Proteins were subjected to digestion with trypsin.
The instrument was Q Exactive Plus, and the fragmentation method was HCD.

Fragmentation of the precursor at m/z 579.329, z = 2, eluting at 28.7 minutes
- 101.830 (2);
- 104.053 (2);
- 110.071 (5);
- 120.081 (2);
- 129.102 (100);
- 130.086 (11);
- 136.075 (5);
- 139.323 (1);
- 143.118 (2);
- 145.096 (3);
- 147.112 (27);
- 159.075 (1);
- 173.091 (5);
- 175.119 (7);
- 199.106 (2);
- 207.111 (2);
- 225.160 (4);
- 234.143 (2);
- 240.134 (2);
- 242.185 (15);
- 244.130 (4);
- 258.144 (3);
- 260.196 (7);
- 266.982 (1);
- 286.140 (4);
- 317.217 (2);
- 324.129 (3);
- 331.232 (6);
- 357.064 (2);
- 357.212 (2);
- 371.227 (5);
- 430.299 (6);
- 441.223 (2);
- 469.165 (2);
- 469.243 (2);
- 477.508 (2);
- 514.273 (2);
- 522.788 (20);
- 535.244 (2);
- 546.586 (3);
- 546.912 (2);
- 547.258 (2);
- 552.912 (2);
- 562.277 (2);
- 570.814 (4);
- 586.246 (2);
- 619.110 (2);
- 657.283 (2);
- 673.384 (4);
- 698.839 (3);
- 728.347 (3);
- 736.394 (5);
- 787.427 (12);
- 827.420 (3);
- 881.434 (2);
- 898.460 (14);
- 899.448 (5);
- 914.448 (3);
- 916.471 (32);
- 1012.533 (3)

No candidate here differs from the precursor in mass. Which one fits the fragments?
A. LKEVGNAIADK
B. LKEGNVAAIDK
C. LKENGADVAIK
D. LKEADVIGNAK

The answer is C.

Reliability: confident
Peak identities: 129.102 is y1-18, 130.086 is y1-17, 147.112 is y1, 225.160 is b2-17, 240.134 is internal KE-18, 242.185 is b2, 258.144 is internal KE, 260.196 is y2, 286.140 is internal ADV, 331.232 is y3, 371.227 is b3, 430.299 is y4, 441.223 is b9-17(2+), 514.273 is y10-17(2+), 522.788 is y10(2+), 570.814 is precursor-17(2+), 673.384 is y7, 728.347 is b7, 787.427 is y8, 827.420 is b8, 881.434 is b9-17, 898.460 is b9, 899.448 is y9-17, 916.471 is y9